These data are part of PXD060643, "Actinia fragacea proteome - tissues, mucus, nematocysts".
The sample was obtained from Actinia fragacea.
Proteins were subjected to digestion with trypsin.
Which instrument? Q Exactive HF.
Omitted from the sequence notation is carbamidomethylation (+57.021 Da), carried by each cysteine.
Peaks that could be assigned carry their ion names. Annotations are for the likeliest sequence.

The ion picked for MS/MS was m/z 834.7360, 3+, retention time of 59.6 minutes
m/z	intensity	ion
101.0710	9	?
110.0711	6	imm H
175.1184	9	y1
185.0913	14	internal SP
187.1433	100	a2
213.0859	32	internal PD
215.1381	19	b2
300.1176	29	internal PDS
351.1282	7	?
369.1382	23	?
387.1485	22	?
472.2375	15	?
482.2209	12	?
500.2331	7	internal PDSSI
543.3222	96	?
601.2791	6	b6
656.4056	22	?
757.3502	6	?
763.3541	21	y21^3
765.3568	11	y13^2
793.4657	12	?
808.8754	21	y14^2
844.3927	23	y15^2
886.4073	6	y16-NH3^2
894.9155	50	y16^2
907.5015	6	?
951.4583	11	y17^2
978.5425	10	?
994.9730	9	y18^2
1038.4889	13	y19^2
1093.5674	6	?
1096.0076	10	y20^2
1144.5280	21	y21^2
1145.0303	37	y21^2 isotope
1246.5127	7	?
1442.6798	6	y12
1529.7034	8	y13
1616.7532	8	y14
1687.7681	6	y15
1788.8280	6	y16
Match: TIPDSSITASSM(+15.99)WNANHSPSRAR, probability 90%
Modifications: oxidation on M12 | Monoisotopic mass: 2501.1717 Da | Mass error: +5.8 ppm | Explained intensity: 66% | Bonds covered: 11 of 22 | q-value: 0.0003 | Protein: Uncharacterized protein LOC116298543 (LOC116298543, A0A6P8ICS9) | Residues: 1628-1650 | Measured neutral mass: 2501.186 Da